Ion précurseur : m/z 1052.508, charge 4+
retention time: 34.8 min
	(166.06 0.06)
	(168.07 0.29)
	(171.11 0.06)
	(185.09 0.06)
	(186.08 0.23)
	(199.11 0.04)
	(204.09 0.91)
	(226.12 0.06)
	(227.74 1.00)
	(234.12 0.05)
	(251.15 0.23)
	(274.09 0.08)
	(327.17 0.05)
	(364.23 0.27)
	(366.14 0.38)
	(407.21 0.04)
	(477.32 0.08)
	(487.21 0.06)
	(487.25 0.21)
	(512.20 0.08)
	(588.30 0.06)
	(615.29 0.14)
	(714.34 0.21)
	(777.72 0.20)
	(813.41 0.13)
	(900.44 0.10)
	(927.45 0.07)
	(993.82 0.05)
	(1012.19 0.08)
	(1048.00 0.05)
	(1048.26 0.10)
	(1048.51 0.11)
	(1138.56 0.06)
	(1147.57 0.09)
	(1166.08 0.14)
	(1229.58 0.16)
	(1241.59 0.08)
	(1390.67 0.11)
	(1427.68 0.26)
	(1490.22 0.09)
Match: IHLLPDLLQQSHSSSTSSTSSSPSSSQPTPTMSPQTPQDK
Est. probability: 0.90
Chemical formula: C175H284N50O68S; Calculated mass: 4206.0023 Da; Matched intensity: 40%; Bond coverage: 10 of 39
Peaks accounted for: 487.25 (y4); 588.30 (y5); 813.41 (y7); 407.21 (y7(2+)); 900.44 (y8); 1229.58 (y11); 615.29 (y11(2+)); 1427.68 (y13); 714.34 (y13(2+)); 251.15 (b2); 364.23 (b3); 477.32 (b4); 1147.57 (b22(2+)); 1390.67 (b27(2+)); 927.45 (b27(3+)); 1138.56 (b22-18(2+)); 1048.00 (parent-18(4+)); 1048.26 (parent-17(4+)); 327.17 (int(QPT)); 487.21 (int(PSSSQ)); 1048.51 (parent-17(4+) M+1)

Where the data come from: Digested with trypsin. Fragmentation was done with HCD.